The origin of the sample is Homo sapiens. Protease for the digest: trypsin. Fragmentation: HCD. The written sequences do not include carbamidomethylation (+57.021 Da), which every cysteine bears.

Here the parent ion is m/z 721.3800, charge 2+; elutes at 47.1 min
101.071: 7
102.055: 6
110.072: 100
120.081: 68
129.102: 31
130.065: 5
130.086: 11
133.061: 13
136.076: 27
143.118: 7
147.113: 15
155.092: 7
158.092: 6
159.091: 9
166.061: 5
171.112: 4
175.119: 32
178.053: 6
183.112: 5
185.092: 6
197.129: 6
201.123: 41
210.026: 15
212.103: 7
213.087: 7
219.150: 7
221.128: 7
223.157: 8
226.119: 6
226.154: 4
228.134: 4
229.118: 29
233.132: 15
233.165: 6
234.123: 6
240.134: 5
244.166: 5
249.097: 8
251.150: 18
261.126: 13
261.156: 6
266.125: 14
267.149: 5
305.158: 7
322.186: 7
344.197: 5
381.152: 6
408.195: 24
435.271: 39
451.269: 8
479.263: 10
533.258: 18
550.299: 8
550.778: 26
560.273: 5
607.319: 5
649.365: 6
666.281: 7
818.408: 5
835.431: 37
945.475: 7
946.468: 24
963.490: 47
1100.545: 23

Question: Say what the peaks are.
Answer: y1 = 175.119, y2 = 322.186, y3 = 435.271, y4 = 550.299, y5 = 649.365, y7 = 835.431, y8 = 963.490, y9 = 1100.545, y9(2+) = 550.778, b2 = 229.118, b4 = 479.263, b5 = 607.319, y1-NH3 = 158.092, y2-NH3 = 305.158, y7-NH3 = 818.408, y8-H2O = 945.475, y8-NH3 = 946.468, a2 = 201.123, a4 = 451.269, int(AV-CO) = 143.118, int(AV) = 171.112, int(LH-CO) = 223.157, int(LH) = 251.150, int(HQ) = 266.125, int(HQD) = 381.152, imm Q = 101.071, imm H = 110.072, imm F = 120.081

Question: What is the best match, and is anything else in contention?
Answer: N[Deamidated]LLHQDAVDLFR
Conf.: 0.90
Lower-ranked matches: none

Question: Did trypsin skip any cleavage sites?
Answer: Zero missed sites.

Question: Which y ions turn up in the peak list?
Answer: y1, y2, y3, y4, y5, y7, y8 and y9.